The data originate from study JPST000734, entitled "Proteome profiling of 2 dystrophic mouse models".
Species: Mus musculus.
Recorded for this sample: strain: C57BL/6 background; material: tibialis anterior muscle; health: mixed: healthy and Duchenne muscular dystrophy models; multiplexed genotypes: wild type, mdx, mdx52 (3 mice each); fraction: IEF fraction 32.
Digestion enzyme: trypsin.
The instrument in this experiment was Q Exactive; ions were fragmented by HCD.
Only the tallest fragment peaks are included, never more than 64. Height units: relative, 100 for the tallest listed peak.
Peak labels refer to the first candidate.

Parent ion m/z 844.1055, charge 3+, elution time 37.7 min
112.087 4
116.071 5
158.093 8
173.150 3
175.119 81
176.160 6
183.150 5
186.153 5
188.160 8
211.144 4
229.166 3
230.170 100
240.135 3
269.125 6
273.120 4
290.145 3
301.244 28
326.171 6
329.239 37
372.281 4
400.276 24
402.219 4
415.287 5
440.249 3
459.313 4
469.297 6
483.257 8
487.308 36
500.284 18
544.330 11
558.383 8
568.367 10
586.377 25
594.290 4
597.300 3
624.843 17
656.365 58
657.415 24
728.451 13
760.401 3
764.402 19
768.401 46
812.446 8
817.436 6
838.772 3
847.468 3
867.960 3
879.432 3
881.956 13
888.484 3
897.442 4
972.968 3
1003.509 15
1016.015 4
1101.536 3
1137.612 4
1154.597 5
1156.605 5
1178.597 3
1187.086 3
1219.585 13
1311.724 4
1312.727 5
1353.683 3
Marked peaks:
175.119 y1
290.145 y2
500.284 y4
768.401 y7
897.442 y8
1311.724 y10
656.365 y10++
764.402 y12++
972.968 y16++
1101.536 y19++
329.239 b1
400.276 b2
487.308 b3
586.377 b4
657.415 b5
728.451 b6
888.484 b7
1003.509 b8
1219.585 b10
817.436 b12++
881.956 b13++
1016.015 b16++
1178.597 b19++
158.093 y1-NH3
273.120 y2-NH3
483.257 y4-NH3
597.300 y5-NH3
879.432 y8-H2O
469.297 b3-H2O
568.367 b4-H2O
301.244 a1
372.281 a2
459.313 a3
558.383 a4
183.150 PL-CO internal
211.144 PL internal
269.125 PGN internal
326.171 PLD internal
415.287 GK[TMT6plex] internal
544.330 GK[TMT6plex]E internal
594.290 PGNPLD internal
112.087 imm R-NH3
230.170 cleaved tag
1312.727 y10 isotope
Candidates, best first: {"[TMT6plex]-VASVAAC[Carbamidomethyl]DTDGK[TMT6plex]EPGNPLDR": "high, 99%"}
Modified residues: a TMT 6/10/11-plex tag on the N-terminus, carbamidomethylation on C7 and a TMT 6/10/11-plex tag on K12
Theoretical neutral mass: 2529.2899 Da
Mass error: +1.9 ppm
Backbone bonds with an ion: 14 of 19
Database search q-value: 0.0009
Precursor neutral mass: 2529.295 Da
Residues whose order the peaks leave open: T9-D10, G11-K12, P14-N16, P17-L18